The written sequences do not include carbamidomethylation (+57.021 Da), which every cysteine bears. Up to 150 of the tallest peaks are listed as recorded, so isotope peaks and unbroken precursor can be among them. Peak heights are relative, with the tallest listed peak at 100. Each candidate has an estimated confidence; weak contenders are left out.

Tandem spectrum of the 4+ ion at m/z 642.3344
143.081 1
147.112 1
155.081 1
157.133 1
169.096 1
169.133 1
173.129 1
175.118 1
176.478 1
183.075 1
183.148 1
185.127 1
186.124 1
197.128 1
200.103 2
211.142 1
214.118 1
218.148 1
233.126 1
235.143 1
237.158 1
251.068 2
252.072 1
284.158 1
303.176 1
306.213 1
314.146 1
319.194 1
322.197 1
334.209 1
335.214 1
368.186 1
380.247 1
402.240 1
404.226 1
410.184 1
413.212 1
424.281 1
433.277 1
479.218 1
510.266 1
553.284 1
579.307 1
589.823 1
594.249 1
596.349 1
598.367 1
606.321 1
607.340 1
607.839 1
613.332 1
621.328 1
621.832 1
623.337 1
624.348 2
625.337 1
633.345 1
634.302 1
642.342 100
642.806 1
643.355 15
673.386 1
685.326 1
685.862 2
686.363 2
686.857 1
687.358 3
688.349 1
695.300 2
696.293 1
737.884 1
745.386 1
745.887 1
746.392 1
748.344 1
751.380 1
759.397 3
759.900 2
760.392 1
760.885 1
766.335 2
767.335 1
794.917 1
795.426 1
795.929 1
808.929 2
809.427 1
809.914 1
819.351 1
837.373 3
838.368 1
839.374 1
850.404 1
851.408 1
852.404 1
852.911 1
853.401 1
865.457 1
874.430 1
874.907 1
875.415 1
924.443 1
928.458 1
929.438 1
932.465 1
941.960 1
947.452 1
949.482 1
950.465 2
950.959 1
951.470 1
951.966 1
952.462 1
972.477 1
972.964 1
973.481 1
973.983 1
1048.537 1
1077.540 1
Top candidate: AQNVPLPVSTLVEFVIAATDCTAK, carrying a sodium ion in place of a proton (+21.982 Da) at an undetermined site
Est. probability: 0.90
Precursor neutral mass: 2565.308 Da
Ions assigned:
mz,ion
147.112,y1
183.075,b2-17
200.103,b2
218.148,y2
284.158,int. PVS
314.146,b3
319.194,y3
410.184,y8-18(2+)
413.212,b4
479.218,y4
510.266,b5
594.249,y5
606.321,b6-17
623.337,b6
695.300,y6
766.335,y7
767.335,y7 M+1
819.351,y8-18
837.373,y8
874.430,y16(2+)
932.465,y9-18
950.465,y9
951.470,y9 M+1
972.477,y18(2+)
1077.540,y20(2+)

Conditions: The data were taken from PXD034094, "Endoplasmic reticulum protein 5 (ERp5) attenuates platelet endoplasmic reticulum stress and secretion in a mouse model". The origin of the sample is Mus musculus. Sample details: genotype: wild type; material: platelet releasate; treatment: thrombin 0.5 U/ml; time: 5 min; sex: male. Digestion was done with trypsin. These are HCD spectra acquired on Q Exactive HF.